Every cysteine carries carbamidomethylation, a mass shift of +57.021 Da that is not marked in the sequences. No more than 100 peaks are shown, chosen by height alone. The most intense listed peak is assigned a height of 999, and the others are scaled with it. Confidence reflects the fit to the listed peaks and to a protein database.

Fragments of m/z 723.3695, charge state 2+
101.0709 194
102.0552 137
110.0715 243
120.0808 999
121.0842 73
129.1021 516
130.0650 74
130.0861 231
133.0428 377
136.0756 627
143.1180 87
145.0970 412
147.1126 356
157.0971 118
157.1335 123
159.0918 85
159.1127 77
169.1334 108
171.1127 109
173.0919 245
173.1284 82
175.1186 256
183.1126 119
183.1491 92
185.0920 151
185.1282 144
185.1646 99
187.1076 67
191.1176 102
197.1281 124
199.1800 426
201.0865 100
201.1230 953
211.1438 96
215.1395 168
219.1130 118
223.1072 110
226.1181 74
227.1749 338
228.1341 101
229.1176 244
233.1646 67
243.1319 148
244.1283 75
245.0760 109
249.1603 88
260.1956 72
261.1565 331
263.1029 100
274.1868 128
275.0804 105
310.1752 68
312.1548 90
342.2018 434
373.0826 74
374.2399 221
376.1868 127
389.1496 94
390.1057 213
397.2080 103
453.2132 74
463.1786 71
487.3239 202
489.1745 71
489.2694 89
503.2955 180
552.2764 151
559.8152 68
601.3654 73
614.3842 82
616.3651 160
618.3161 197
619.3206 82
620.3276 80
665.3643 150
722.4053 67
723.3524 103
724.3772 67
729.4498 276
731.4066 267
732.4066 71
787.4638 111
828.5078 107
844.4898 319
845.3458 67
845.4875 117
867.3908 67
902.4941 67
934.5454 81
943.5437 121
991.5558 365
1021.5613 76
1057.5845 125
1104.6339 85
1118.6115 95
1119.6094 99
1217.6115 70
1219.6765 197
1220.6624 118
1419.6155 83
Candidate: DICNDVLELLNK (firm, 99%)
Modifications: only the fixed ones
Formula: C61H104N16O22S
Theoretical neutral mass: 1444.7232 Da
Error: +0.9 ppm
Species: Danio rerio
Residues whose order the peaks leave open: D1-I2
What each peak is: 201.1230 a2, 129.1021 y1-18, 342.2018 VLE internal, 133.0428 imm C(cam), 147.1126 y1, 261.1565 y2, 729.4498 y6, 229.1176 b2, 130.0861 y1-17, 374.2399 y3, 390.1057 CND internal, 487.3239 y4, 616.3651 y5, 102.0552 imm E, 1057.5845 y9, 943.5437 y8, 828.5078 y7, 389.1496 b3, 244.1283 y2-17, 489.1745 CNDV internal, 1217.6115 y10

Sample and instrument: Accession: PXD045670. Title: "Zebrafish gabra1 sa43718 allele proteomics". organism=Danio rerio. Protein cleavage by trypsin. Analysis was carried out on Q Exactive.